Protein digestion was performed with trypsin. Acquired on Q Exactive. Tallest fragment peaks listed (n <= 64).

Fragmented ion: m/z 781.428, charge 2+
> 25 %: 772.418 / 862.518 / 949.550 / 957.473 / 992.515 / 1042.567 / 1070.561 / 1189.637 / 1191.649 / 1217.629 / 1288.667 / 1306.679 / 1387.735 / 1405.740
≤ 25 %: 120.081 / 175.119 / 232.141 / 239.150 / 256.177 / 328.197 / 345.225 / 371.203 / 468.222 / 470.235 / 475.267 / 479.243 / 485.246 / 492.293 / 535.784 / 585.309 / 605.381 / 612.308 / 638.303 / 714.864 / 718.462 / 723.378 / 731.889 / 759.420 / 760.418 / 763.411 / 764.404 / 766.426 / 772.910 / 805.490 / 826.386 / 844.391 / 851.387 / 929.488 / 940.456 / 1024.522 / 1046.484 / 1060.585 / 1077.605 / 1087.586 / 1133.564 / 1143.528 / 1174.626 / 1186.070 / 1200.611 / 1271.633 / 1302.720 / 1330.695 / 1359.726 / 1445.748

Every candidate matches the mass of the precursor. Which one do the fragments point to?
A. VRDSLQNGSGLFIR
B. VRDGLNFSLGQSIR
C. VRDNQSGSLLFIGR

Option C. Matches among the b and y ions: 10 for A, 8 for B and 23 for C.

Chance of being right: 99%
Marked peaks: imm F (120.081), y1 (175.119), y2 (232.141), b2-NH3 (239.150), b2 (256.177), y3-NH3 (328.197), y3 (345.225), b3 (371.203), b4-NH3 (468.222), b9-H2O^2 (470.235), y4-NH3 (475.267), b9^2 (479.243), b4 (485.246), y4 (492.293), b10^2 (535.784), y5 (605.381), y6 (718.462), y13-NH3^2 (723.378), y13^2 (731.889), precursor-H2O^2 (772.418), precursor-NH3^2 (772.910), y7 (805.490), b8-H2O (826.386), b8 (844.391), y8 (862.518), b9-NH3 (940.456), y9 (949.550), b9 (957.473), a10 (1042.567), y10-NH3 (1060.585), b10 (1070.561), y10 (1077.605), y11-NH3 (1174.626), a11 (1189.637), y11 (1191.649), b11-NH3 (1200.611), b11 (1217.629), y12-H2O (1288.667), y12 (1306.679), b13 (1387.735), y13-NH3 (1445.748)